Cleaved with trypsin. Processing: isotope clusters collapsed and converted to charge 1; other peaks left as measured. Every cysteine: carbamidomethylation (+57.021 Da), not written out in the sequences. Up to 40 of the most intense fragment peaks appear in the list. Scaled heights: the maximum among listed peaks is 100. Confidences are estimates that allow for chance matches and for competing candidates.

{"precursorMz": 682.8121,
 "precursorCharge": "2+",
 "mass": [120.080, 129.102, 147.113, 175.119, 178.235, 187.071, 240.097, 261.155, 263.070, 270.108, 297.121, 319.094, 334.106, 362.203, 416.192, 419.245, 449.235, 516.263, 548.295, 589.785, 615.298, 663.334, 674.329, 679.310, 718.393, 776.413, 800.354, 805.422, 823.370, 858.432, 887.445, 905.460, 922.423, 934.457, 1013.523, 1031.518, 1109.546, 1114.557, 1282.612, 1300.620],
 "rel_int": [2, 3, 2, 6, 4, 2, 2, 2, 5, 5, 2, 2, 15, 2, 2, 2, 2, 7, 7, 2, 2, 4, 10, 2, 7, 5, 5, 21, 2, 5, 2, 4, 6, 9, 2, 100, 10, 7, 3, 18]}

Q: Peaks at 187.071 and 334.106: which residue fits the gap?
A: The gap equals 147.035 and corresponds to methionine (M) with oxidation, which has a residue mass of 147.035.

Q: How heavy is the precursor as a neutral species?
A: 1363.610 Da; that is (m/z − 1.00728) times 2.

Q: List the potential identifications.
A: ADM(ox)PESGIEMIR (0.99)

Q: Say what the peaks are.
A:
175.119,y1+
187.071,b2+
263.070,int(DM(ox))
270.108,b3-CH4SO+
334.106,b3+
419.245,y3+
516.263,y9++
548.295,y4+
589.785,y10++
718.393,y6+
805.422,y7+
934.457,y8+
1013.523,y9-H2O+
1031.518,y9+
1114.557,y10-CH4SO+

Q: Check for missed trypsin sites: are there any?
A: Zero.

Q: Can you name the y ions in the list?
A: y1, y3, y4, y6, y7, y8, y9 and y10.

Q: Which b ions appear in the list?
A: b2 and b3.

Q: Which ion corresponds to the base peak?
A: Ion: y9+. m/z: 1031.518. Corresponds to the last 9 residues (PESGIEMIR), charge 1+.